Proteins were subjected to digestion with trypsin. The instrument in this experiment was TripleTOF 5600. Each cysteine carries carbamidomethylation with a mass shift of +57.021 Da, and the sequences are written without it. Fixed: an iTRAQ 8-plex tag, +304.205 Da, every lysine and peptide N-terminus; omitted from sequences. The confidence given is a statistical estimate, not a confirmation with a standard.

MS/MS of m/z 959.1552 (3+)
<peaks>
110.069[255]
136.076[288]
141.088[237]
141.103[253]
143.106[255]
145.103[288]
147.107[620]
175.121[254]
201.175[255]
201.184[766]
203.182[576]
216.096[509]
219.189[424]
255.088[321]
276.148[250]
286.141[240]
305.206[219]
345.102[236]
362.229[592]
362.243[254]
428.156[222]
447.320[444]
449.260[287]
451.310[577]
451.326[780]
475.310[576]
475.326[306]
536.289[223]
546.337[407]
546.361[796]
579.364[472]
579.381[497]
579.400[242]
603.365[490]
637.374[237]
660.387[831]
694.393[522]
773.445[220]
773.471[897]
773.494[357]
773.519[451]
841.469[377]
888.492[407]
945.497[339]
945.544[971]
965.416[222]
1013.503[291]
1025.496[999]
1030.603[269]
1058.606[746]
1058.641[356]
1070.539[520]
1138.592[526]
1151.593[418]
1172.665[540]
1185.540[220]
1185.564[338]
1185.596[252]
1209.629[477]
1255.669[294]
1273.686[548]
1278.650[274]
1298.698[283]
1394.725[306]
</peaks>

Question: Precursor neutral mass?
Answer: Mass (neutral) 2874.444 Da, computed as (m/z − 1.00728) × 3.

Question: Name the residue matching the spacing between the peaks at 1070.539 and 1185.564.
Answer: The gap is 115.025, which matches aspartate (D), residue mass 115.027.

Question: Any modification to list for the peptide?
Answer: Modifications to report: none.

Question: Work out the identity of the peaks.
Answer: 305.206 [intact tag], 345.102 [int. DGGD], 362.229 [b1], 447.320 [a2], 451.326 [y1], 475.310 [b2], 546.361 [b3], 579.381 [y3], 603.365 [b4], 660.387 [b5], 694.393 [y4], 773.471 [b6], 841.469 [y5], 1013.503 [y7], 1070.539 [y8], 1185.564 [y9], 1255.669 [b11-NH3]

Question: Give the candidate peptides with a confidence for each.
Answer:
1. GLAGGLNGLNTSSMIDGGDFDGAK - high

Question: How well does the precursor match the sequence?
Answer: The expected m/z is 959.1620, making the error -7.1 ppm.

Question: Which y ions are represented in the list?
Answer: y1, y3, y4, y5, y7, y8 and y9.